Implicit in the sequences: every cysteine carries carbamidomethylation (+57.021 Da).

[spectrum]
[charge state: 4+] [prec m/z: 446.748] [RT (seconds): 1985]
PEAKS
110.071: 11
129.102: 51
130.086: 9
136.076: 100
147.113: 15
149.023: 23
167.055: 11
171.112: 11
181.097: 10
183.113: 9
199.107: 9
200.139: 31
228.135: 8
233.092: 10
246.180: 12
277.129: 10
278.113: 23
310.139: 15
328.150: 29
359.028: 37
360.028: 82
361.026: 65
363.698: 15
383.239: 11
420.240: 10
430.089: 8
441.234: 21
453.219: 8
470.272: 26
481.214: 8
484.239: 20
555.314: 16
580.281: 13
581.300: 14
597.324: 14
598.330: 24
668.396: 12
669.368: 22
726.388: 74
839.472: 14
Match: VKPTEIYNLGAQSHVK (confidence 0.99)
Monoisotopic mass: 1782.9628 Da; Intensity explained: 65%; Bonds covered: 10 of 15; Protein: GDP-mannose 4,6 dehydratase (GMDS, O60547)
Identified fragments: immonium Y = 136.08; y7 = 726.39; y1-H2O = 129.10; NL-CO internal = 200.14; PTE internal = 328.15; y4 = 470.27; y5 = 598.33; YN internal = 278.11; y6 = 669.37; PTEI internal = 441.23; b5 = 555.31; y7(2+) = 363.70; PTE-H2O internal = 310.14; y1 = 147.11; y8 = 839.47; y5-NH3 = 581.30; b6 = 668.40; y2 = 246.18; LG internal = 171.11; immonium H = 110.07; y3 = 383.24; y8(2+) = 420.24; PT-H2O internal = 181.10; y1-NH3 = 130.09; PT internal = 199.11; NL internal = 228.14

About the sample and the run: Sample organism: Homo sapiens. Fragmentation mode: HCD.